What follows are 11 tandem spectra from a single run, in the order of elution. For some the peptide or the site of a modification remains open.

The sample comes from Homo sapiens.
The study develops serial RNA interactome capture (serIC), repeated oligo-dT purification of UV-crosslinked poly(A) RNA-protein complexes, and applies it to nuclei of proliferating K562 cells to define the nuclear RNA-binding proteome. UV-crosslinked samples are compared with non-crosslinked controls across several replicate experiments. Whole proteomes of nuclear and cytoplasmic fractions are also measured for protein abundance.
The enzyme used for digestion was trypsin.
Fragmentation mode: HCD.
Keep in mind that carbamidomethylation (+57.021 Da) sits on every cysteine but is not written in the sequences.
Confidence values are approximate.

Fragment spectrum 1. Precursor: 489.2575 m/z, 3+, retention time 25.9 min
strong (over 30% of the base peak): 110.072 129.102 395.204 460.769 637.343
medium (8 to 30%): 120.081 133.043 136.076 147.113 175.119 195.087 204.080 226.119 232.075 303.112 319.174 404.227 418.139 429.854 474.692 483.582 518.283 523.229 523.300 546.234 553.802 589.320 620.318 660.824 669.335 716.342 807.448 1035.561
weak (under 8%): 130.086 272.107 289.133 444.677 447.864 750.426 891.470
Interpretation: KCAADLGLNKGYR (confidence 99%)
Mods: only the fixed ones
Formula: C62H104N20O19S
Mass error: -0.0 ppm
Cleavages seen: 11 of 12
Assignments: 133.043 -> imm C(cam), 136.076 -> imm Y, 175.119 -> y1, 204.080 -> int(CA-CO), 232.075 -> int(CA), 272.107 -> b2-NH3, 289.133 -> b2, 303.112 -> int(CAA), 319.174 -> y5^2, 395.204 -> y3, 404.227 -> y7^2, 418.139 -> int(CAAD), 460.769 -> y8^2, 483.582 -> parent-NH3^3, 518.283 -> y9^2, 523.300 -> y4, 546.234 -> b5, 553.802 -> y10^2, 589.320 -> y11^2, 620.318 -> y5-NH3, 637.343 -> y5, 660.824 -> y12-NH3^2, 669.335 -> y12^2, 716.342 -> b7, 750.426 -> y6, 807.448 -> y7, 1035.561 -> y9

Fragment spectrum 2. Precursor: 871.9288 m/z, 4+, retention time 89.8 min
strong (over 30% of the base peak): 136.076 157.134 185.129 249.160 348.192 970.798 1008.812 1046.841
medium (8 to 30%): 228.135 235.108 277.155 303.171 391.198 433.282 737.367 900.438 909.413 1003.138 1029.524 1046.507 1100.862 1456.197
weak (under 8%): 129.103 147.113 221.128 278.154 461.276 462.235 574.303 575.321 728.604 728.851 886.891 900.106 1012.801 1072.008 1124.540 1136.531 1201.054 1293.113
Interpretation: LAYINPDLALEEKNKGNECFQKGDYPQAMK (confidence 99%)
Mods: only the fixed ones
Formula: C153H238N40O49S2
Mass error: +1.7 ppm
Cleavages seen: 16 of 29
Assignments: 129.103 -> y1-H2O, 136.076 -> imm Y, 147.113 -> y1, 157.134 -> a2, 185.129 -> b2, 228.135 -> int(IN), 235.108 -> int(AY), 249.160 -> int(YI-CO), 277.155 -> int(YI), 278.154 -> y2, 348.192 -> b3, 391.198 -> int(YIN), 433.282 -> a4, 461.276 -> b4, 462.235 -> int(AYIN), 574.303 -> y5, 575.321 -> b5, 737.367 -> y6, 886.891 -> y15^2, 900.106 -> y23^3, 900.438 -> y23^3 M+1, 909.413 -> y8, 970.798 -> y25^3, 1008.812 -> y26^3, 1046.507 -> y27^3, 1046.841 -> y27^3 M+1, 1072.008 -> y18^2, 1100.862 -> y28^3, 1124.540 -> y29^3, 1136.531 -> y19^2, 1201.054 -> y20^2, 1293.113 -> y22^2, 1456.197 -> b25^2

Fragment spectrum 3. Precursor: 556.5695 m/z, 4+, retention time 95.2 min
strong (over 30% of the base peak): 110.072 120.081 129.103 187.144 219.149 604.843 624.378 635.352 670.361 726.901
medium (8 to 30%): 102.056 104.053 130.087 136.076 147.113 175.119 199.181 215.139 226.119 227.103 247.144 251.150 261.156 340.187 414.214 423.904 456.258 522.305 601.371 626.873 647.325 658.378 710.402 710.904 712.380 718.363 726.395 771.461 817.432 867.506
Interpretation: TDKTLVLLMGKEGVHGGLINK (confidence 90%)
Mods: none
Formula: C98H171N27O29S
Mass error: +1.4 ppm
Cleavages seen: 7 of 20
Assignments: 102.056 -> imm E, 104.053 -> imm M, 110.072 -> imm H, 129.103 -> y1-H2O, 130.087 -> y1-NH3, 147.113 -> y1, 261.156 -> y2, 601.371 -> y6, 604.843 -> y12^2, 658.378 -> b6, 670.361 -> y13^2, 726.901 -> y14^2, 771.461 -> b7

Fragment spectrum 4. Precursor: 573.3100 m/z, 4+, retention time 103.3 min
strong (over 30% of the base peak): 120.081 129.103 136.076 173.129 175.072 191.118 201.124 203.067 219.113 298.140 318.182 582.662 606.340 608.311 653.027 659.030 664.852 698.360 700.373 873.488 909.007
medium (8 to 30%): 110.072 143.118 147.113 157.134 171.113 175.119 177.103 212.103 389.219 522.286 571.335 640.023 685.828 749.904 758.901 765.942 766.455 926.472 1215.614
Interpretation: DSLGTAGSAHLIIKDLGEIHSR (confidence 90%)
Mods: none
Formula: C98H164N30O33
Mass error: +1.4 ppm
Cleavages seen: 9 of 21
Assignments: 110.072 -> imm H, 175.072 -> a2, 175.119 -> y1, 203.067 -> b2, 298.140 -> b3-H2O, 582.662 -> y16^3, 606.340 -> y17^3, 640.023 -> y18^3, 659.030 -> y19^3, 698.360 -> y6, 765.942 -> y13^2, 873.488 -> y16^2, 909.007 -> y17^2, 926.472 -> y8

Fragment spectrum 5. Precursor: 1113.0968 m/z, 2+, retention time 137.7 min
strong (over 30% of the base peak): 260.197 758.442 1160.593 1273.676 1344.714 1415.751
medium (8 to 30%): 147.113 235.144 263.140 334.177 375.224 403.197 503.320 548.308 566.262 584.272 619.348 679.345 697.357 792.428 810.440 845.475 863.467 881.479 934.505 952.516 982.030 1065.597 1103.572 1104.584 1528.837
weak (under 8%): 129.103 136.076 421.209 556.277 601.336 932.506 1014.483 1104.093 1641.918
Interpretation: YVASYLLAALGGNSSPSAKDIK (confidence 99%)
Mods: none
Formula: C100H161N25O32
Mass error: +2.3 ppm
Cleavages seen: 17 of 21
Assignments: 129.103 -> y1-H2O, 136.076 -> imm Y, 147.113 -> y1, 235.144 -> a2, 260.197 -> y2, 263.140 -> b2, 334.177 -> b3, 375.224 -> y3, 403.197 -> b4-H2O, 421.209 -> b4, 503.320 -> y4, 556.277 -> a5, 566.262 -> b5-H2O, 584.272 -> b5, 679.345 -> b6-H2O, 697.357 -> b6, 758.442 -> y7, 792.428 -> b7-H2O, 810.440 -> b7, 845.475 -> y8, 863.467 -> b8-H2O, 881.479 -> b8, 932.506 -> y9, 934.505 -> b9-H2O, 952.516 -> b9, 982.030 -> y20^2, 1065.597 -> b10, 1103.572 -> y11, 1104.093 -> parent-H2O^2, 1104.584 -> parent-NH3^2, 1160.593 -> y12, 1273.676 -> y13, 1344.714 -> y14, 1415.751 -> y15, 1528.837 -> y16, 1641.918 -> y17

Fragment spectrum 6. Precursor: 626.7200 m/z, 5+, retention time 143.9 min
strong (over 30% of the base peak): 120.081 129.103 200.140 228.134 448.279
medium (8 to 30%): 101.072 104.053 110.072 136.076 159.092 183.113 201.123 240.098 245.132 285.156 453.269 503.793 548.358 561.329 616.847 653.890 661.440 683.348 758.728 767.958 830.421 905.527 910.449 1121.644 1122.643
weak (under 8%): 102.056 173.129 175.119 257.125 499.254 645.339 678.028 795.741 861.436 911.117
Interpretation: NLGVQ[+0.9840]QSQGWVHYMIHEPEPHILLFR (confidence 30%); or NLGVQQ[+0.9840]SQGWVHYMIHEPEPHILLFR (confidence 25%); or NLGVQQSQ[+0.9840]GWVHYMIHEPEPHILLFR (confidence 25%); or NLGVQQSQGWVHYMIHEPEPHILLFR picked at isotope +1 (confidence 5%)
Assignments, assuming the first: 101.072 -> imm Q, 102.056 -> imm E, 104.053 -> imm M, 110.072 -> imm H, 120.081 -> imm F, 136.076 -> imm Y, 159.092 -> imm W, 175.119 -> y1, 200.140 -> a2, 228.134 -> b2, 245.132 -> int(MI), 285.156 -> b3, 448.279 -> y7^2, 503.793 -> y8-H2O^2, 548.358 -> y4, 561.329 -> y9^2, 616.847 -> y10-H2O^2, 661.440 -> y5, 758.728 -> y18^3, 830.421 -> y20^3, 1121.644 -> y9, 1122.643 -> y9 M+1

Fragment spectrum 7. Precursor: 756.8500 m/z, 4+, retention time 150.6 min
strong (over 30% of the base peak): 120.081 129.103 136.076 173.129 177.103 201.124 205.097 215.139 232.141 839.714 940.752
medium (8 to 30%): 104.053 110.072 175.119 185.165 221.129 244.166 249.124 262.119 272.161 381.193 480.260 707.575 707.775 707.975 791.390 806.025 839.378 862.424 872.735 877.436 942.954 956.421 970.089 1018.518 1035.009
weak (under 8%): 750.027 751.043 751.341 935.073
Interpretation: GFGFVTFENIDDAKDAMMAMNGKSVDGR picked at isotope +1 (confidence 90%)
Mods: none
Formula: C129H199N35O43S3
Cleavages seen: 7 of 27
Assignments: 104.053 -> imm M, 120.081 -> imm F, 175.119 -> y1, 177.103 -> a2, 205.097 -> b2, 221.129 -> y6^3, 232.141 -> y2, 262.119 -> b3, 839.378 -> y23^3, 839.714 -> y23^3 M+1, 956.421 -> y18^2

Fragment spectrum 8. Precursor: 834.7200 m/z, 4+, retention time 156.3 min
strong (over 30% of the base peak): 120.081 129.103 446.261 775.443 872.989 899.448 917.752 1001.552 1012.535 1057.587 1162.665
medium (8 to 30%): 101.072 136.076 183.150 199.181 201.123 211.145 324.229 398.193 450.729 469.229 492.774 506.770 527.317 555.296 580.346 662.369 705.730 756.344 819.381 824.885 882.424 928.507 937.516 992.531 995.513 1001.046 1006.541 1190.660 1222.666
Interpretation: GLDKLEENLPILQQPTEKVLADTKELVSSK (confidence 90%)
Mods: none
Formula: C147H251N37O50
Mass error: +8.2 ppm
Cleavages seen: 11 of 29
Assignments: 101.072 -> imm Q, 129.103 -> y1-H2O, 183.150 -> int(LP-CO), 211.145 -> int(LP), 324.229 -> int(LPI), 446.261 -> y8^2, 506.770 -> b9^2, 527.317 -> b5, 555.296 -> b10^2, 580.346 -> int(PILQQ), 662.369 -> y6, 775.443 -> y21^3, 872.989 -> y16^2, 882.424 -> b8-NH3, 899.448 -> b8, 928.507 -> y17-NH3^2, 992.531 -> y18-NH3^2, 995.513 -> b9-NH3, 1001.046 -> y18^2, 1006.541 -> y9, 1012.535 -> b9, 1057.587 -> y19^2, 1162.665 -> y21^2, 1190.660 -> y11, 1222.666 -> b11

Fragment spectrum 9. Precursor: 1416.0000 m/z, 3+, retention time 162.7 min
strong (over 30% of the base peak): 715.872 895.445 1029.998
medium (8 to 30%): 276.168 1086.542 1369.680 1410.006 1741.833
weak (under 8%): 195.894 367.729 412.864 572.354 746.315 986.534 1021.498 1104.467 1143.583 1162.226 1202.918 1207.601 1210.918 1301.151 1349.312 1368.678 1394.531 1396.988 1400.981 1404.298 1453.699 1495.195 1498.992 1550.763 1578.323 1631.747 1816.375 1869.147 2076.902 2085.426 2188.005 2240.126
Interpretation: SN[+0.9840]TGGQAFPQCVFDHWQILPGDPFDNSSRPSQVVAETR (confidence 25%); or SNTGGQAFPQCVFDHWQILPGDPFDNSSRPSQVVAETR picked at isotope +1 (confidence 20%); or SNTGGQ[+0.9840]AFPQCVFDHWQILPGDPFDNSSRPSQVVAETR (confidence 15%)
Assignments, assuming the first: 276.168 -> y2, 715.872 -> y13^2, 746.315 -> b8-H2O, 895.445 -> y16^2, 986.534 -> y9, 1029.998 -> y19^2, 1086.542 -> y20^2, 1368.678 -> y24^2, 1410.006 -> parent-H2O^3, 1741.833 -> y30^2, 2188.005 -> b19

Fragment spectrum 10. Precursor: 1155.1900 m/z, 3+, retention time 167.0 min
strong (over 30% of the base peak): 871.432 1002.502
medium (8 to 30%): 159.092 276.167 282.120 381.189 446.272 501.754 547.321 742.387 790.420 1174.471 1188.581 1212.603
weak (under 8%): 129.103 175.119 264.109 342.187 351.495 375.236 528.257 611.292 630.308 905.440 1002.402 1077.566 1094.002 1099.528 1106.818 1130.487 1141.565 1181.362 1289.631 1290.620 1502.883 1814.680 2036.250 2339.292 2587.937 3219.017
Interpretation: SGHVFTIEPMICEGGWQDETWPDGWTAVTR picked at isotope +1 (confidence 90%)
Mods: only the fixed ones
Formula: C154H220N40O48S2
Cleavages seen: 17 of 29
Assignments: 159.092 -> imm W, 175.119 -> y1, 264.109 -> b3-H2O, 276.167 -> y2, 282.120 -> b3, 342.187 -> int(PMI), 375.236 -> y3, 381.189 -> b4, 446.272 -> y4, 501.754 -> y9^2, 528.257 -> b5, 547.321 -> y5, 611.292 -> b6-H2O, 742.387 -> b7, 790.420 -> y7, 871.432 -> b8, 905.440 -> y8, 1002.502 -> y9, 1099.528 -> b10, 1188.581 -> y10, 1212.603 -> b11, 1289.631 -> y11

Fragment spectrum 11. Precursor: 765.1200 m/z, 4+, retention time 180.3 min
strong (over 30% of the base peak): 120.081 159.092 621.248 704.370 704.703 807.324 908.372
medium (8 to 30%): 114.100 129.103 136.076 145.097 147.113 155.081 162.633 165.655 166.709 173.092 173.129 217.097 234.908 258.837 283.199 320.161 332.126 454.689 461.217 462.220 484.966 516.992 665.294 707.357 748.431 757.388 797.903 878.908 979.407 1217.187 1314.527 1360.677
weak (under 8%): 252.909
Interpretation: TAFQEALDAAGDKLVVVDFSATWCGPCK picked at isotope +1 (confidence 90%)
Mods: only the fixed ones
Formula: C135H206N34O43S2
Cleavages seen: 8 of 27
Assignments: 120.081 -> imm F, 129.103 -> y1-H2O, 145.097 -> a2, 147.113 -> y1, 155.081 -> b2-H2O, 159.092 -> imm W, 173.092 -> b2, 320.161 -> b3, 454.689 -> y7^2, 461.217 -> y4, 621.248 -> y5, 707.357 -> b14-H2O^2, 757.388 -> b15-NH3^2, 807.324 -> y6, 908.372 -> y7, 979.407 -> y8